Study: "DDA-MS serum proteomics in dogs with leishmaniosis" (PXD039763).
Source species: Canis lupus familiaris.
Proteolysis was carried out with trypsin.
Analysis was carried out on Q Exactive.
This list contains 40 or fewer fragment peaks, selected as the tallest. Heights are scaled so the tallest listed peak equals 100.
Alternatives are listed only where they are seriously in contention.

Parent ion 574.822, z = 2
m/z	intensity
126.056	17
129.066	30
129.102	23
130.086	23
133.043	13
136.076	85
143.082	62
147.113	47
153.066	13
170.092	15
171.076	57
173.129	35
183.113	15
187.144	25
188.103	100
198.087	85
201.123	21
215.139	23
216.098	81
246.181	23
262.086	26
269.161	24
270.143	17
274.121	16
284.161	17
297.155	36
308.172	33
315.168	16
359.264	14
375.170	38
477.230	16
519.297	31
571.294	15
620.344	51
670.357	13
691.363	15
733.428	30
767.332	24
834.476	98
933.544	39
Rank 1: NTVTLTC[+57.0215]LVK, probability 99%
Modified residues: carbamidomethylation on C7; Theoretical neutral mass: 1147.6271 Da; Precursor neutral mass: 1147.629 Da
What each peak is:
188.103 → a2
834.476 → y7
198.087 → b2-H2O
216.098 → b2
620.344 → y5
147.113 → y1
933.544 → y8
375.170 → int(LTC[+57.0215])
297.155 → b3-H2O
173.129 → int(TV-CO)
519.297 → y4
733.428 → y6
262.086 → int(TC[+57.0215])
187.144 → int(TL-CO)
130.086 → y1-NH3
246.181 → y2
215.139 → int(TL)
129.102 → y1-H2O
201.123 → int(TV)
274.121 → int(C[+57.0215]L)
315.168 → b3
183.113 → int(TV-H2O)
359.264 → y3
133.043 → Imm-C(cam)